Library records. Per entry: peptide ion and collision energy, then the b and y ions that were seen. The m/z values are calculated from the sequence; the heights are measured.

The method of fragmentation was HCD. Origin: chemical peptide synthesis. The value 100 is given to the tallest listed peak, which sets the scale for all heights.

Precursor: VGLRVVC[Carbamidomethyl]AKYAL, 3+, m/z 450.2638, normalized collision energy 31
picco 132.1019: 31 y1
picco 157.0972: 16 b2
picco 203.1390: 25 y2
picco 213.6448: 3 b4^2
picco 263.1790: 4 b5^2
picco 366.2024: 13 y3
picco 426.2823: 30 b4
picco 494.2973: 18 y4
picco 525.3508: 57 b5
picco 540.3051: 6 y9^2
picco 565.3344: 26 y5
picco 573.8262: 10 b10^2
picco 596.8472: 20 y10^2
picco 609.3448: 12 b11^2
picco 624.4191: 22 b6
picco 625.3579: 100 y11^2
picco 725.3651: 15 y6
picco 784.4498: 3 b7
picco 855.4869: 19 b8
picco 983.5819: 3 b9

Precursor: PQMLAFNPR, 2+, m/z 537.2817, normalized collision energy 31
picco 175.1190: 3 y1
picco 226.1186: 91 b2
picco 272.1717: 10 y2
picco 357.1591: 30 b3
picco 359.2057: 1 y6^2
picco 386.2146: 8 y3
picco 424.7260: 1 y7^2
picco 470.2432: 8 b4
picco 488.7553: 4 y8^2
picco 533.2831: 22 y4
picco 541.2803: 4 b5
picco 604.3202: 43 y5
picco 688.3487: 1 b6
picco 717.4042: 46 y6
picco 802.3916: 1 b7
picco 848.4447: 100 y7
picco 976.5033: 20 y8

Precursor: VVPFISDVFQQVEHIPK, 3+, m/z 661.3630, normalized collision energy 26
picco 147.1128: 2 y1
picco 199.1441: 20 b2
picco 244.1656: 13 y2
picco 357.2496: 2 y3
picco 489.7720: 1 y8^2
picco 494.3085: 1 y4
picco 563.3062: 1 y9^2
picco 612.8404: 3 y10^2
picco 623.3511: 5 y5
picco 670.3539: 1 y11^2
picco 713.8699: 11 y12^2
picco 722.4196: 3 y6
picco 770.4119: 29 y13^2
picco 843.9461: 15 y14^2
picco 850.4781: 3 y7
picco 857.4767: 1 b8
picco 892.4725: 100 y15^2
picco 978.5367: 2 y8
picco 1125.6051: 2 y9
picco 1224.6736: 1 y10
picco 1426.7325: 1 y12

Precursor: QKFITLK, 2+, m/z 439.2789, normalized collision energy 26
picco 147.1128: 54 y1
picco 260.1969: 23 y2
picco 311.2021: 1 y5^2
picco 361.2445: 59 y3
picco 366.2262: 1 b6^2
picco 375.2496: 6 y6^2
picco 404.2292: 3 b3
picco 474.3286: 30 y4
picco 517.3133: 2 b4
picco 618.3610: 3 b5
picco 621.3970: 100 y5
picco 731.4450: 6 b6
picco 749.4920: 8 y6

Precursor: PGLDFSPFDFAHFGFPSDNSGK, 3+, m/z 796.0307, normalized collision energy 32
picco 147.1128: 9 y1
picco 155.0815: 92 b2
picco 204.1343: 21 y2
picco 268.1656: 37 b3
picco 291.1663: 21 y3
picco 352.6641: 2 y7^2
picco 383.1925: 84 b4
picco 405.2092: 35 y4
picco 520.2361: 14 y5
picco 530.2609: 17 b5
picco 596.7727: 20 y11^2
picco 607.2682: 8 y6
picco 617.2930: 17 b6
picco 632.2913: 5 y12^2
picco 666.3064: 14 b12^2
picco 704.3210: 100 y7
picco 705.8255: 9 y13^2
picco 714.3457: 1 b7
picco 739.8406: 4 b13^2
picco 763.3389: 6 y14^2
picco 768.3513: 5 b14^2
picco 836.8732: 4 y15^2
picco 841.8856: 2 b15^2
picco 851.3893: 14 y8
picco 861.4141: 3 b8
picco 885.3995: 62 y16^2
picco 890.4119: 4 b16^2
picco 908.4108: 59 y9
picco 928.9156: 28 y17^2
picco 933.9279: 1 b17^2
picco 976.4411: 15 b9
picco 991.4414: 3 b18^2
picco 1002.4498: 20 y18^2
picco 1055.4792: 50 y10
picco 1059.9633: 17 y19^2
picco 1116.5052: 5 y20^2
picco 1123.5095: 4 b10
picco 1145.0160: 12 y21^2
picco 1192.5382: 23 y11
picco 1194.5466: 16 b11
picco 1263.5753: 12 y12
picco 1331.6055: 3 b12
picco 1410.6437: 5 y13
picco 1525.6707: 4 y14
picco 1672.7390: 1 y15
picco 1769.7919: 5 y16
picco 1856.8239: 1 y17

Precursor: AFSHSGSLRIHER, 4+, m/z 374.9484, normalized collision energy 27
picco 175.1190: 17 y1
picco 219.1128: 4 b2
picco 352.1966: 1 y9^3
picco 355.7065: 2 y5^2
picco 394.1903: 5 b8^2
picco 397.8829: 49 y10^3
picco 398.5440: 13 b11^3
picco 412.2485: 2 y6^2
picco 426.8936: 42 y11^3
picco 441.2205: 3 y3
picco 455.7645: 3 y7^2
picco 475.9164: 30 y12^3
picco 484.2752: 25 y8^2
picco 527.7913: 100 y9^2
picco 554.3045: 3 y4
picco 596.3207: 19 y10^2
picco 597.3123: 4 b11^2
picco 639.8367: 13 y11^2

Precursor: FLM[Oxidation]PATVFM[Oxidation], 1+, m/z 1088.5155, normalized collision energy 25
picco 166.0532: 2 y1
picco 261.1598: 2 b2
picco 313.1216: 10 y2
picco 408.1952: 25 b3
picco 412.1901: 2 y3
picco 505.2479: 1 b4
picco 513.2377: 8 y4
picco 576.2850: 13 b5
picco 584.2748: 1 y5
picco 677.3327: 15 b6
picco 681.3276: 100 y6
picco 776.4011: 36 b7
picco 828.3630: 13 y7
picco 923.4695: 12 b8
picco 941.4471: 1 y8

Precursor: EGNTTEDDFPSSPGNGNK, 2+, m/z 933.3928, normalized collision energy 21
picco 261.1557: 3 y2
picco 301.1143: 4 b3
picco 318.1772: 9 y3
picco 402.1619: 7 b4
picco 489.2416: 3 y5
picco 503.2096: 4 b5
picco 586.2944: 72 y6
picco 632.2522: 6 b6
picco 673.3264: 16 y7
picco 747.2792: 4 b7
picco 760.3584: 6 y8
picco 783.3394: 3 y15^2
picco 857.4112: 100 y9
picco 862.3061: 14 b8
picco 1004.4796: 18 y10
picco 1009.3745: 24 b9
picco 1119.5065: 10 y11
picco 1193.4594: 5 b11
picco 1234.5334: 18 y12
picco 1280.4913: 12 b12
picco 1363.5760: 12 y13
picco 1464.6238: 10 y14
picco 1548.6085: 3 b15

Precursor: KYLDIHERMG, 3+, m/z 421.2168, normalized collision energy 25
picco 207.0798: 1 y2
picco 292.1656: 1 b2
picco 315.1448: 29 y5^2
picco 363.1809: 4 y3
picco 371.6869: 100 y6^2
picco 385.7134: 3 b6^2
picco 405.2496: 1 b3
picco 429.2003: 8 y7^2
picco 450.2347: 1 b7^2
picco 485.7424: 25 y8^2
picco 492.2235: 24 y4
picco 520.2766: 26 b4
picco 528.2853: 1 b8^2
picco 567.2740: 69 y9^2
picco 629.2824: 12 y5
picco 633.3607: 4 b5
picco 742.3665: 2 y6
picco 857.3934: 6 y7
picco 970.4775: 1 y8